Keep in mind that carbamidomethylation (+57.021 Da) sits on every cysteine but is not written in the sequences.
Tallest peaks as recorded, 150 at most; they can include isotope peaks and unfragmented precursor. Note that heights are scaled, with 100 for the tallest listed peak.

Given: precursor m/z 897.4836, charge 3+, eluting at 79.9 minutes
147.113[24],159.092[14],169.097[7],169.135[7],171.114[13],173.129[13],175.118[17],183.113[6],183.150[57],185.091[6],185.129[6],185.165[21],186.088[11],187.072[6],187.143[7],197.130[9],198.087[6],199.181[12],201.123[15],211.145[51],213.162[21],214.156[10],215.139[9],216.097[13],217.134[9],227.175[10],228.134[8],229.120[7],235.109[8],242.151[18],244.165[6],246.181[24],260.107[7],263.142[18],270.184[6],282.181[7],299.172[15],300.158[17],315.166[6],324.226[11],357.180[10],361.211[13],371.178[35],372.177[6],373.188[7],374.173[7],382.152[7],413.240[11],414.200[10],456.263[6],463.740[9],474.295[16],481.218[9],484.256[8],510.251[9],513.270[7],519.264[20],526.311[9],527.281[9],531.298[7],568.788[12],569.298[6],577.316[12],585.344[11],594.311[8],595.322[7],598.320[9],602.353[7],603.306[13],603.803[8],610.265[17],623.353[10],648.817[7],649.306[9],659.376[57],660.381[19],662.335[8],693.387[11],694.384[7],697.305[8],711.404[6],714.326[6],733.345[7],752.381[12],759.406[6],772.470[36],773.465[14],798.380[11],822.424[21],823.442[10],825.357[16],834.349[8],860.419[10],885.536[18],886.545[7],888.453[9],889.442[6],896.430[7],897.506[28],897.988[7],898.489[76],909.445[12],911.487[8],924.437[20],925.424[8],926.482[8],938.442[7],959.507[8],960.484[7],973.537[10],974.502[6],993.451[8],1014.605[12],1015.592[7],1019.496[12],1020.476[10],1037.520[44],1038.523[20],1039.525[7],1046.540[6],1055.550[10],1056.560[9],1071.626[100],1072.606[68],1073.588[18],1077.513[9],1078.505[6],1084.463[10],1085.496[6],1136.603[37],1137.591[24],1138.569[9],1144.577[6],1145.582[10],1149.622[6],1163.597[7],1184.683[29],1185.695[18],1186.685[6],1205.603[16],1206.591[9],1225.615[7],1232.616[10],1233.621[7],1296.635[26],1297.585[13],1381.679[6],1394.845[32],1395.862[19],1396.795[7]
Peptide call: VLPHM[Oxidation]VESQVCPLIGEILGQLDVK
Confidence in the match: 99%
Modified residues: oxidation on M5
Precursor mass error: +4.0 ppm
Intensity explained: 42%
Protein match: BPI fold-containing family A member 3 (BPIFA3, Q9BQP9)
Protein positions: 199-222
Order not shown by the fragments: V1-L2, P3-M5, P12-L13
Identified fragments: 147.113: y1, 185.165: a2, 213.162: b2, 215.139: b4-H2O(2+), 246.181: y2, 299.172: int LGQ, 300.158: int IGE, 357.180: int QLD, 361.211: y3, 371.178: int CPL, 413.240: int LIGE, 414.200: int GQLD, 474.295: y4, 510.251: b9-H2O(2+), 519.264: b9(2+), 568.788: b10(2+), 594.311: b5, 602.353: y5, 610.265: int PHM[Oxidation]VE, 648.817: b11(2+), 659.376: y6, 660.381: y6 iso1, 693.387: b6, 697.305: int PHM[Oxidation]VES, 772.470: y7, 822.424: b7, 885.536: y8, 886.545: y8 iso1, 909.445: b8, 926.482: y17-NH3(2+), 1014.605: y9, 1019.496: b9-H2O, 1020.476: b9-NH3, 1037.520: b9, 1038.523: b9 iso1, 1039.525: b9 iso2, 1071.626: y10, 1136.603: b10, 1184.683: y11, 1185.695: y11 iso1, 1232.616: b11-CH4SO, 1233.621: b11-CH4SO iso1, 1296.635: b11, 1394.845: y13

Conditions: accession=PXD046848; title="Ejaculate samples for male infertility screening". The sample was prepared from Homo sapiens. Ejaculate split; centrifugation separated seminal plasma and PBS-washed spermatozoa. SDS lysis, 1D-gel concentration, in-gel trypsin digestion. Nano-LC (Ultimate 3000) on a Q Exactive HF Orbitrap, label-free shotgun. Sample details: material: spermatozoa; clinical group: healthy normozoospermic fertile. The protease used was trypsin. The spectra were recorded on Q Exactive HF.